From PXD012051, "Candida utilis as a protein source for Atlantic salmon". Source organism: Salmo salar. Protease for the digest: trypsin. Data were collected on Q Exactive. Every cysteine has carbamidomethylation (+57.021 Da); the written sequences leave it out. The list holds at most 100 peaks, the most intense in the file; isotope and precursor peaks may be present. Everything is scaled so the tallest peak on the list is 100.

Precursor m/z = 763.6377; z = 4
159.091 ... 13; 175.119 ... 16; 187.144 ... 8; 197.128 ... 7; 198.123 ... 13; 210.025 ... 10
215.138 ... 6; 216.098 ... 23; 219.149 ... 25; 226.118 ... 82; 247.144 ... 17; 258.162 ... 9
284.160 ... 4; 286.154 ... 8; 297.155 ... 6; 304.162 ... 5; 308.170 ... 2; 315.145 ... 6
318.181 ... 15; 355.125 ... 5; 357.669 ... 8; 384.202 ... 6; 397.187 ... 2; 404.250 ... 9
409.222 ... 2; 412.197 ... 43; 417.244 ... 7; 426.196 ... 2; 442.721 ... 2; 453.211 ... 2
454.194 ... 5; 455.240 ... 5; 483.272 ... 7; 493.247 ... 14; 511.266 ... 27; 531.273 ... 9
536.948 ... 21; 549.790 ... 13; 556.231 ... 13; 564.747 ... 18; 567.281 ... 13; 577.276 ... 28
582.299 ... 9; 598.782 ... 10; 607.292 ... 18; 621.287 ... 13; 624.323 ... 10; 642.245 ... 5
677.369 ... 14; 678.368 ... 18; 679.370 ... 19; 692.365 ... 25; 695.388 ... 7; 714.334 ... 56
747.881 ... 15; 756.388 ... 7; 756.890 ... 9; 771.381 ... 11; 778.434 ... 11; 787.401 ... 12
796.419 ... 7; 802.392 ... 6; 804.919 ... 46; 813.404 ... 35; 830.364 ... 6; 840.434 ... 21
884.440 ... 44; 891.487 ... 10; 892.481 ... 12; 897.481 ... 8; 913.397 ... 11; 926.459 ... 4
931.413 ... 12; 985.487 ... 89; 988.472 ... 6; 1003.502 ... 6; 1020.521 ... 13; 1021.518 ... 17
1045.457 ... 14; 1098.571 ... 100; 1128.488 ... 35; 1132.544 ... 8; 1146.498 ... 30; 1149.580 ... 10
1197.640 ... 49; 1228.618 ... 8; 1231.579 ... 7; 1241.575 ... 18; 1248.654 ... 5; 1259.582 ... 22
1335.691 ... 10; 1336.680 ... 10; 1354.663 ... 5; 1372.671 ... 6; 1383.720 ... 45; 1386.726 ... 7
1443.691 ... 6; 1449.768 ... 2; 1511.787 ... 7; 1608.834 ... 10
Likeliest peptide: TNTGIHFCGGTLIAPQWVLTAVHCLER (confidence 99%)
Precursor mass error: -0.1 ppm; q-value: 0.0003; From protein: Plasminogen (LOC106571394, A0A1S3MAB2); Protein positions: 595-621; Organism: Salmo salar; Precursor neutral mass: 3050.522 Da
Ions assigned: imm W (159.091), y1 (175.119), TL-CO internal (187.144), TL-H2O internal (197.128), PQ-CO internal (198.123), TL internal (215.138), b2 (216.098), PQ internal (226.118), y2-H2O (286.154), APQ internal (297.155), y2 (304.162), GIH internal (308.170), QW internal (315.145), y5++ (357.669), TGIH internal (409.222), PQW internal (412.197), y3 (417.244), y7++ (442.721), GIHF internal (455.240), y8++ (493.247), PQWV internal (511.266), y13+++ (536.948), y9++ (549.790), b11-H2O++ (564.747), y4 (577.276), b12-H2O++ (621.287), y11++ (692.365), y5 (714.334), y12-NH3++ (747.881), y12++ (756.388), y12++ M+1 (756.890), b7 (771.381), y13++ (804.919), y6 (813.404), y14++ (840.434), y7 (884.440), b8-H2O (913.397), b8 (931.413), y8 (985.487), b10 (1045.457), y9 (1098.571), b11-H2O (1128.488), b11 (1146.498), y10 (1197.640), b12-H2O (1241.575), b12 (1259.582), b13-H2O (1354.663), b13 (1372.671), y11 (1383.720), b14 (1443.691), y12 (1511.787), y13 (1608.834)